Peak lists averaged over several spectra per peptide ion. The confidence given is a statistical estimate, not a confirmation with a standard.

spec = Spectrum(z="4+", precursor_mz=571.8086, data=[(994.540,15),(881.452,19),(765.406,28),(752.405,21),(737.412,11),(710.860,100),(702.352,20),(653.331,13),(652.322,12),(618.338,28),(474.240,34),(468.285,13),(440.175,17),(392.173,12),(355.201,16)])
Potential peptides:
1) LLVYEFVPNNTLEFHLHAK (highly likely)
PTMs: none | Intensity explained: 97% | Bond coverage: 8 of 18 | Residues the ladder does not order: L1-E5, P8-T11, F14-H15, H17-K19
Explained peaks: 355.201 (y(3)) | 392.173 (int VYE) | 440.175 (int YEF) | 468.285 (y(4)) | 474.240 (y(12)+++) | 618.338 (b(5)) | 653.331 (y(11)-H2O++) | 702.352 (y(12)-NH3++) | 710.860 (y(12)++) | 737.412 (a(6)) | 752.405 (y(6)) | 765.406 (b(6)) | 881.452 (y(7)) | 994.540 (y(8))

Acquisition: The sample under study is from Zea mays. Ions fragmented via CID.